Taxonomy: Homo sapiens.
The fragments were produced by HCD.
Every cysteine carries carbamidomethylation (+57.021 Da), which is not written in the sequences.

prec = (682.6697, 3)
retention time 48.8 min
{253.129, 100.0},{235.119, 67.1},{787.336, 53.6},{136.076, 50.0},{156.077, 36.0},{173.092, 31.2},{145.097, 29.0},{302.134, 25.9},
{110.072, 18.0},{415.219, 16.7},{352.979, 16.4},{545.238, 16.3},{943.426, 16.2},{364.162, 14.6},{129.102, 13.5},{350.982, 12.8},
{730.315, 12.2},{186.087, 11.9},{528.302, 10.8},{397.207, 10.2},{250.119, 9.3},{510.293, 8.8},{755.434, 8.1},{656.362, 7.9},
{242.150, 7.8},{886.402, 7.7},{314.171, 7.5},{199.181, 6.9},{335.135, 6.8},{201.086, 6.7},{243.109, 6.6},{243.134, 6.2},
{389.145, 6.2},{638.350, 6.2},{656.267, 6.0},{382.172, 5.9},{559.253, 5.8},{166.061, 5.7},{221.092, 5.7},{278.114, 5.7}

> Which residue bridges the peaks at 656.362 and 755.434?
That is a gap of 99.072, so it matches valine (V) (residue mass 99.068).

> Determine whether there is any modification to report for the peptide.
No, nothing to report.

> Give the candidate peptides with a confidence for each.
TAELLQVANYGVGGQYEPH
How sure: 99%

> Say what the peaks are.
- 156.077: y1
- 253.129: y2
- 382.172: y3
- 545.238: y4
- 730.315: y6
- 787.336: y7
- 886.402: y8
- 943.426: y9
- 173.092: b2
- 302.134: b3
- 415.219: b4
- 528.302: b5
- 656.362: b6
- 755.434: b7
- 235.119: y2-H2O
- 364.162: y3-H2O
- 656.267: y5-NH3
- 397.207: b4-H2O
- 510.293: b5-H2O
- 638.350: b6-H2O
- 145.097: a2
- 186.087: internal AN
- 201.086: internal AE
- 221.092: internal YG
- 242.150: internal LQ
- 243.109: internal GGQ
- 243.134: internal EL
- 250.119: internal NY-CO
- 278.114: internal NY
- 314.171: internal AEL
- 335.135: internal NYG
- 110.072: imm. H
- 136.076: imm. Y

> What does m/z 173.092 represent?
m/z 173.092 is identified as b2, representing the first 2 residues (TA), charge 1+.

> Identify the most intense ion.
m/z 253.129 = y2; the last 2 residues (PH), charge 1+.